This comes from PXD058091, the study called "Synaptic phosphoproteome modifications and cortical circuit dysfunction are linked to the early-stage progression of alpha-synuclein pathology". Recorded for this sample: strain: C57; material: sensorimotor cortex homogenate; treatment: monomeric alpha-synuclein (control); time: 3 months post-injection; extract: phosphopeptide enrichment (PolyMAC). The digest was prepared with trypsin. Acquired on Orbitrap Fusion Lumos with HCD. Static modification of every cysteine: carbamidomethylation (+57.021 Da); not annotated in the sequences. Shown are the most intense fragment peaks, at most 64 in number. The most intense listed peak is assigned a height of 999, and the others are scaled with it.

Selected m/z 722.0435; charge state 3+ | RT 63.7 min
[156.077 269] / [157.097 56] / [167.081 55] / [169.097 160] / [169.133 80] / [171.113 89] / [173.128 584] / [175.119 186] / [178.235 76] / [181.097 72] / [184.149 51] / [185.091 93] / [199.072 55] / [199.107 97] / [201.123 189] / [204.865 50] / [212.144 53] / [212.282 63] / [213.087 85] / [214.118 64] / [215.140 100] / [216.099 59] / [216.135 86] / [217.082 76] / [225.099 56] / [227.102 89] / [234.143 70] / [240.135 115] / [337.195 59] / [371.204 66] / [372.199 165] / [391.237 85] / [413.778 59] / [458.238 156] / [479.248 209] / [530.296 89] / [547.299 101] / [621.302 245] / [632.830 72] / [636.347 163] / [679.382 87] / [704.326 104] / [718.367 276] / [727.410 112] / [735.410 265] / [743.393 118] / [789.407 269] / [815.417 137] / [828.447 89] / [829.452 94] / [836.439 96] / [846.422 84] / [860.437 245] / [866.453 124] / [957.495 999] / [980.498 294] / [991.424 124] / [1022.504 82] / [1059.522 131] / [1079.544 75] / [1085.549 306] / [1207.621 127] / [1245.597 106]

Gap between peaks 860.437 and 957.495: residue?
It works out to 97.058, which fits proline (P) (residue mass 97.053).

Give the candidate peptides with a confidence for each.
GGLHTVAVMNVGAPAAGMNAAVR
Probability correct: 99%

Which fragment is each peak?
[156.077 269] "none" / [157.097 56] "int VG" / [167.081 55] "none" / [169.097 160] "int AP" / [169.133 80] "none" / [171.113 89] "int GL" / [173.128 584] "int TV-CO" / [175.119 186] "y1" / [178.235 76] "none" / [181.097 72] "none" / [184.149 51] "none" / [185.091 93] "none" / [199.072 55] "none" / [199.107 97] "none" / [201.123 189] "int TV" / [204.865 50] "none" / [212.144 53] "none" / [212.282 63] "none" / [213.087 85] "none" / [214.118 64] "int NV" / [215.140 100] "none" / [216.099 59] "none" / [216.135 86] "none" / [217.082 76] "none" / [225.099 56] "none" / [227.102 89] "none" / [234.143 70] "none" / [240.135 115] "int APA" / [337.195 59] "none" / [371.204 66] "none" / [372.199 165] "none" / [391.237 85] "none" / [413.778 59] "none" / [458.238 156] "none" / [479.248 209] "y10++" / [530.296 89] "y5" / [547.299 101] "b6-H2O" / [621.302 245] "none" / [632.830 72] "none" / [636.347 163] "b7" / [679.382 87] "none" / [704.326 104] "none" / [718.367 276] "y7" / [727.410 112] "none" / [735.410 265] "b8" / [743.393 118] "b17-H2O++" / [789.407 269] "y8" / [815.417 137] "none" / [828.447 89] "none" / [829.452 94] "none" / [836.439 96] "none" / [846.422 84] "none" / [860.437 245] "y9" / [866.453 124] "b9" / [957.495 999] "y10" / [980.498 294] "b10" / [991.424 124] "none" / [1022.504 82] "none" / [1059.522 131] "none" / [1079.544 75] "none" / [1085.549 306] "y12" / [1207.621 127] "b13" / [1245.597 106] "none"

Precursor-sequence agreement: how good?
+2.1 ppm, based on a calculated m/z of 722.0420.

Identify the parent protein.
ATP-dependent 6-phosphofructokinase, muscle type (Pfkm, P47857), residues 398 to 420.

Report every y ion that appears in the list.
y1, y5, y7, y8, y9, y10 and y12.